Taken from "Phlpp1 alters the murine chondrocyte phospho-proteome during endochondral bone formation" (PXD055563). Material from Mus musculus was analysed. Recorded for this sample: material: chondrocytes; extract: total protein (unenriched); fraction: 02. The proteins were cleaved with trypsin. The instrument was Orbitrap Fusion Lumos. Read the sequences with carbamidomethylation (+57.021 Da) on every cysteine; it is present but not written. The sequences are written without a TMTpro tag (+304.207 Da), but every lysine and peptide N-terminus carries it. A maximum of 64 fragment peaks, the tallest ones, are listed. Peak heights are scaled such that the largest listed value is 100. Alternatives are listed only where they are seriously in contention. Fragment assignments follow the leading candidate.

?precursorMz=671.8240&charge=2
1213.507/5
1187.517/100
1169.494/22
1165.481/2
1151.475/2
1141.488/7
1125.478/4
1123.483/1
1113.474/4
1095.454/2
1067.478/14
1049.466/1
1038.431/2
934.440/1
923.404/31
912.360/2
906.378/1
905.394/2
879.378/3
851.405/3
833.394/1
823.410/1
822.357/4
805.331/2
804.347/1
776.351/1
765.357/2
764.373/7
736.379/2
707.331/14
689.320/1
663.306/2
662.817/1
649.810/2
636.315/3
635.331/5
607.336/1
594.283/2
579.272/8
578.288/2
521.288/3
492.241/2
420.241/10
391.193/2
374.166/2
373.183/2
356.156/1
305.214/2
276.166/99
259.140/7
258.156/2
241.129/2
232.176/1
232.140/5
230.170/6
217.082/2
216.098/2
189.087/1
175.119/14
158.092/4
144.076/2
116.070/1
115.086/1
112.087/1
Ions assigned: y1 = 175.119 | y2 = 276.166 | y3 = 391.193 | y4 = 492.241 | y5 = 579.272 | y7 = 822.357 | y8 = 923.404 | b1 = 420.241 | b2 = 521.288 | b3 = 635.331 | b4 = 764.373 | b5 = 851.405 | b7 = 1067.478 | y1-NH3 = 158.092 | y2-H2O = 258.156 | y2-NH3 = 259.140 | y3-H2O = 373.183 | y3-NH3 = 374.166 | y7-H2O = 804.347 | y7-NH3 = 805.331 | y8-H2O = 905.394 | y8-NH3 = 906.378 | b5-H2O = 833.394 | b6-H2O = 934.440 | b7-H2O = 1049.466 | a3 = 607.336 | a4 = 736.379 | a5 = 823.410 | prec-H2O²⁺ = 662.817 | prec-NH3²⁺ = 663.306 | ST internal = 189.087 | TN internal = 216.098 | ES internal = 217.082 | R-NH3 immonium = 112.087 | cleaved tag = 305.214
Candidate: DTNESTN(deam)TR
Posterior probability: 99%
Alternatives: none in contention
Mods: deamidation on N7
Calculated monoisotopic mass: 1341.6333 Da
Precursor mass error: +0.1 ppm
Intensity explained: 55%
Bond coverage: 8 of 8
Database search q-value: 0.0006
Protein's organism: Mus musculus
Measured neutral mass: 1341.633 Da